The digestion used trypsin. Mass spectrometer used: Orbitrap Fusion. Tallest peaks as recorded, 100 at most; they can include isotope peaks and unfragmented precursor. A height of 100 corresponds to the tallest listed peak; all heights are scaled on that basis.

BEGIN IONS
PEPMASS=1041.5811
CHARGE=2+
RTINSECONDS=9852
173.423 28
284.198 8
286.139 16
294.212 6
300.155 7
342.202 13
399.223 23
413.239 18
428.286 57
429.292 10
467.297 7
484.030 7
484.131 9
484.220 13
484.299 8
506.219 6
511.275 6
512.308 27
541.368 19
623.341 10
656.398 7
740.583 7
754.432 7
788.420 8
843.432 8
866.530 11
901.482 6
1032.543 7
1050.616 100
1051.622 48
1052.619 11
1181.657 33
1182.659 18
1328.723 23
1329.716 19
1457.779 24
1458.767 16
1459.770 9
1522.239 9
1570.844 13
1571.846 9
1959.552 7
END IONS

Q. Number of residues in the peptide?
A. Its length is 19 residues.

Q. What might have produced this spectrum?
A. LLDAVIEFMPSPLDIPAIK
ID confidence: very high

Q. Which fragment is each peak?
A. 1050.616 [y10]; 428.286 [y4]; 1051.622 [y10 isotope]; 1181.657 [y11]; 512.308 [b5]; 1457.779 [y13]; 1328.723 [y12]; 399.223 [int. LDAV]; 541.368 [y5]; 1329.716 [y12 isotope]; 413.239 [b4]; 1182.659 [y11 isotope]; 286.139 [int. DAV]; 1570.844 [y14]; 342.202 [b3]; 866.530 [y8]; 1052.619 [y10 2nd isotope]; 429.292 [y4 isotope]; 623.341 [int. PSPLDI]; 1571.846 [y14 isotope]; 284.198 [int. AVI]; 300.155 [int. LDA]; 754.432 [b7]; 656.398 [y6]; 1032.543 [b9]

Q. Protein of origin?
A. Elongation factor G (fusA, A0A3E2VS62, Enterocloster citroniae), residues 283 to 301.

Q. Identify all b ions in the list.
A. b3, b4, b5, b7 and b9.

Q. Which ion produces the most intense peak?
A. For m/z 1050.616, the assignment is y10: the last 10 residues (PSPLDIPAIK), charge 1+.